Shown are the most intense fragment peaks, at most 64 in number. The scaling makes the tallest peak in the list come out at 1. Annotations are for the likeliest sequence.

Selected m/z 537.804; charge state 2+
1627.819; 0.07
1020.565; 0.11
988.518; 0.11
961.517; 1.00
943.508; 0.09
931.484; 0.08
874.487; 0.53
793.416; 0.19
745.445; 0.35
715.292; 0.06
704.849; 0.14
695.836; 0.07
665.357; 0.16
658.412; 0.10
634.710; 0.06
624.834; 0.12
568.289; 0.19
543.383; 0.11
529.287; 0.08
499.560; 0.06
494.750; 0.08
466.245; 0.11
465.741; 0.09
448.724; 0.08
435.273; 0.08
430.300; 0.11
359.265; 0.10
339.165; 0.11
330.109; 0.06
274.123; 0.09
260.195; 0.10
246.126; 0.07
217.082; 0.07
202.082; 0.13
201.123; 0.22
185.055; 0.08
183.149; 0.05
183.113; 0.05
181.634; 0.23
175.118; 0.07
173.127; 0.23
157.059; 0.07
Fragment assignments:
- a2, 173.127
- b2-H2O, 183.113
- b2, 201.123
- int SE, 217.082
- y2, 260.195
- y3, 359.265
- y4, 430.300
- precursor-NH3++, 529.287
- y5, 543.383
- y6, 658.412
- y7, 745.445
- y8, 874.487
- y9-H2O, 943.508
- y9, 961.517
ID: ISESDLAVLK (99%)
PTMs: none; Molecular formula: C47H83N11O17; Monoisotopic mass: 1073.5968 Da; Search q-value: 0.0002; From protein: ADP-ribosylation factor-binding protein GGA2 (GGA2, P38817); Species: Saccharomyces cerevisiae; Precursor neutral mass: 1073.593 Da; Order not shown by the fragments: L9-K10

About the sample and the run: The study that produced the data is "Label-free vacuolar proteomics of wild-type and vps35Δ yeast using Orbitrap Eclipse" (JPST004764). The sample under study is from Saccharomyces cerevisiae. Proteins were cut into peptides with trypsin. Measured on Orbitrap Eclipse (HCD).